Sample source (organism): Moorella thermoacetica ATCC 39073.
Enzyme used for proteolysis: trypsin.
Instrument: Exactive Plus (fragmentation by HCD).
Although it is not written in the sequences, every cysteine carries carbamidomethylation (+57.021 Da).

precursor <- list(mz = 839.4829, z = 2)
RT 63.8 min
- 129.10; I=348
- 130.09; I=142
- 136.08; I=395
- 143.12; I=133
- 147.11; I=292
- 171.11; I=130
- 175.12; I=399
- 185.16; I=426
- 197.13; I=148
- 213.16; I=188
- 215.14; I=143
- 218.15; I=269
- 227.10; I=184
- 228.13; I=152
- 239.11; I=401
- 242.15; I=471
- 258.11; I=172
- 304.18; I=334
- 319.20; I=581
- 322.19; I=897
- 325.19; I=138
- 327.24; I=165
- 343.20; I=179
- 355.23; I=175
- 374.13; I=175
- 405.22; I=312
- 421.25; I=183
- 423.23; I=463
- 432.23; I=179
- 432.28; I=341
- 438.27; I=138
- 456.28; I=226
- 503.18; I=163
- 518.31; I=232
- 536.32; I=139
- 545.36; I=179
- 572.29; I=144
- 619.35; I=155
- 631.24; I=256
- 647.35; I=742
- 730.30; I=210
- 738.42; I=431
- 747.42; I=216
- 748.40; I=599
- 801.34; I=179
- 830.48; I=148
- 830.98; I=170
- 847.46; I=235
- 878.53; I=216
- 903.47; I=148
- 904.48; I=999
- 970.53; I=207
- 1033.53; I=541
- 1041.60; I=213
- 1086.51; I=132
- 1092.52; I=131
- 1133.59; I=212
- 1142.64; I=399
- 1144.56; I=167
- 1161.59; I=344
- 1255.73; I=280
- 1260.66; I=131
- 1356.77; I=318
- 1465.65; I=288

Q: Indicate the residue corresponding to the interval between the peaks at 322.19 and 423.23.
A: The gap is 101.04, which matches threonine (T), residue mass 101.05.

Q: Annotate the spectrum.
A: 147.11: y1 +K | 218.15: y2 +A | 319.20: y3 +T | 432.28: y4 +I | 545.36: y5 +I | 878.53: y8 +GLY | 1041.60: y9 +Y | 1142.64: y10 +T | 1255.73: y11 +L | 1356.77: y12 +T | 747.42: y13^2 +H | 322.19: b3 +ALH | 423.23: b4 +T | 536.32: b5 +L | 970.53: b9 | 1133.59: b10 +Y | 129.10: y1-H2O | 130.09: y1-NH3 | 738.42: y13-H2O^2 | 304.18: b3-H2O | 405.22: b4-H2O | 518.31: b5-H2O | 619.35: b6-H2O | 830.48: p-H2O^2 | 143.12: internal GL-CO | 171.11: internal GL | 197.13: internal TL-H2O | 215.14: internal TL | 239.11: internal HT | 136.08: immonium Y | 830.98: p-H2O^2+i

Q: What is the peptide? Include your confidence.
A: ALHTLTYGLYIITAK (confidence 99%)

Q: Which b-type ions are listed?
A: b3, b4, b5, b9 and b10.

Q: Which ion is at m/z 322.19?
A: The peak at m/z 322.19 is b3: the first 3 residues (ALH), charge 1+.

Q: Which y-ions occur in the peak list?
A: y1, y2, y3, y4, y5, y8, y9, y10, y11, y12 and y13.

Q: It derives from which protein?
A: High molecular weight rubredoxin (hrb, Q9FDN6), residues 5 to 19.